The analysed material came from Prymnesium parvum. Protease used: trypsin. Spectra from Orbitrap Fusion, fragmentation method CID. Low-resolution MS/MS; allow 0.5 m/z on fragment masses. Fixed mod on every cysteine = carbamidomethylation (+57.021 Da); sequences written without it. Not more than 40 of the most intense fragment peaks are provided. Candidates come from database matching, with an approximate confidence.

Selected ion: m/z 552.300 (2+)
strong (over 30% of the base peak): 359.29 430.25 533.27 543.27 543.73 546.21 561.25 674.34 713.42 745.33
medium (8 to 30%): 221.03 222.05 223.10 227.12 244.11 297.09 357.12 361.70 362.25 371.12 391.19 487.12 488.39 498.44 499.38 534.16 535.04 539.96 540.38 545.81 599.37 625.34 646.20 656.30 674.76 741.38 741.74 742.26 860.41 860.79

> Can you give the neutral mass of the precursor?
1102.585 Da, the result of (m/z minus 1.00728) times 2.

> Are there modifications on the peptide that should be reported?
Modifications to report: none.

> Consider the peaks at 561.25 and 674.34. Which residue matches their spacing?
The spacing of 113.09 matches leucine or isoleucine (L/I), whose residue mass is 113.08.

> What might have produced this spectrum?
WGFGLLAPSR [confident, 99%]

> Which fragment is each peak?
| m/z | ion |
|---|---|
| 543.73 | prec-H2O++ |
| 430.25 | y4 |
| 713.42 | y7 |
| 359.29 | y3 |
| 674.34 | b6 |
| 561.25 | b5 |
| 745.33 | b7 |
| 656.30 | y6 or b6-H2O |
| 391.19 | b3 |
| 244.11 | b2 |
| 860.41 | y8 |

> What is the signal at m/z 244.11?
Peak m/z 244.11 -> b2: the first 2 residues (WG), charge 1+.

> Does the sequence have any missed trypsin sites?
None.